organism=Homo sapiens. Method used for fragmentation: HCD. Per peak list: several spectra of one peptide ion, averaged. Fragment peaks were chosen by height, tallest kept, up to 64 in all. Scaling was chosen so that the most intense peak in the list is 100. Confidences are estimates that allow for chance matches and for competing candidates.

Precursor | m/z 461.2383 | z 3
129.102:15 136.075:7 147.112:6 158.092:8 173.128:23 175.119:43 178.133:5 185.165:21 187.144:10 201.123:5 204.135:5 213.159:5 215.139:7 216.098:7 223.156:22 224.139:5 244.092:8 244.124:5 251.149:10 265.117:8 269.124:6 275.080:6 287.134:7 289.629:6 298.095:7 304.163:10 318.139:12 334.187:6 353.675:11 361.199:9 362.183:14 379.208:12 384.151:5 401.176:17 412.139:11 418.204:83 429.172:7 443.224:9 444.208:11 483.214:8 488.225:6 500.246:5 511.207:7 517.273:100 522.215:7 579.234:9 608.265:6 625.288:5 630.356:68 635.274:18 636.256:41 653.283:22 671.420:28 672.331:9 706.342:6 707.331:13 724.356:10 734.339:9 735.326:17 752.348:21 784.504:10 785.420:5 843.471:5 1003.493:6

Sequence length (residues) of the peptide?
12 residues long.

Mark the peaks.
y1 (175.119), y2 (304.163), y3 (418.204), y4 (517.273), y5 (630.356), y8 (843.471), y9 (1003.493), b3 (379.208), b6 (653.283), b7 (752.348), y1-NH3 (158.092), y2-NH3 (287.134), y3-NH3 (401.176), y4-NH3 (500.246), b2-H2O (224.139), b3-H2O (361.199), b3-NH3 (362.183), b4-NH3 (522.215), b5-NH3 (579.234), b5-H2O++ (289.629), b6-H2O (635.274), b6-NH3 (636.256), b6-H2O++ (318.139), b7-H2O (734.339), b7-NH3 (735.326), a6 (625.288), a7 (724.356), int(VL-CO) (185.165), int(VL) (213.159), int(NE-CO) (216.098), int(LH-CO) (223.156), int(NE) (244.092), int(LH) (251.149), int(C(+57.02)GG) (275.080), int(HC(+57.02)) (298.095), int(HC(+57.02)GG) (412.139)

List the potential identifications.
{"QLHC(+57.02)GGVLVNER": "almost certain"}

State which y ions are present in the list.
y1, y2, y3, y4, y5, y8 and y9.

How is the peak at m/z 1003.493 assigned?
The ion y9 accounts for m/z 1003.493: the last 9 residues (CGGVLVNER), charge 1+.

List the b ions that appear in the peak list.
b3, b6 and b7.